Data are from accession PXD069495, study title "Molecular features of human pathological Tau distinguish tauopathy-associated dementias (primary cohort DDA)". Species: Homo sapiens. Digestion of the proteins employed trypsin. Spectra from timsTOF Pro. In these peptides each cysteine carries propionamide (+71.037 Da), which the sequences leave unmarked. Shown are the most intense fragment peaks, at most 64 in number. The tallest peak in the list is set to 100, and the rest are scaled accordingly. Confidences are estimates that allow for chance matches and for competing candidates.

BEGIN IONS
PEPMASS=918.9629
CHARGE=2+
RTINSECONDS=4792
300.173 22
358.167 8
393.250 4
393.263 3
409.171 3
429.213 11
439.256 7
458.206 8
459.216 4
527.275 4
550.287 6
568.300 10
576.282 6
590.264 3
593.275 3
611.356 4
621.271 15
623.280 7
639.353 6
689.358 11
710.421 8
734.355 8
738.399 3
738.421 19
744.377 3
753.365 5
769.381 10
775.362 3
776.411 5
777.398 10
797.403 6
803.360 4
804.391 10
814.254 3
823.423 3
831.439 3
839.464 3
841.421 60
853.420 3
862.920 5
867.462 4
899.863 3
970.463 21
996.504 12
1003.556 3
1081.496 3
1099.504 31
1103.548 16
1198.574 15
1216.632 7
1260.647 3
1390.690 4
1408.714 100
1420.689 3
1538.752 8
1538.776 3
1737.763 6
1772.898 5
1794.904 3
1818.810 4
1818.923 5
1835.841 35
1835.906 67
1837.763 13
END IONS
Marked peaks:
576.28 → y4
841.42 → y7 +PPA
970.46 → y8 +E
1099.50 → y9 +E
1198.57 → y10 +V
1408.71 → y12 +PL
769.38 → y13(2+) +E
300.17 → b2 +LW
429.21 → b3 +E
639.35 → b5 +PL
738.42 → b6 +V
867.46 → b7 +E
996.50 → b8 +E
1081.50 → y9-H2O
1390.69 → y12-H2O
853.42 → y14-H2O(2+)
611.36 → a5
710.42 → a6
839.46 → a7
439.26 → internal EPLV
568.30 → internal PLVEE
Call: LWEPLVEEPPADQWK
ID confidence: almost certain, 99%
Modifications: none
Chemical formula: C87H125N19O25
Monoisotopic mass: 1835.9094 Da
Precursor error: +1.0 ppm
Intensity explained: 52%
Cleavages seen: 7 of 14
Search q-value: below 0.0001
Protein's organism: Homo sapiens
Neutral mass: 1835.911 Da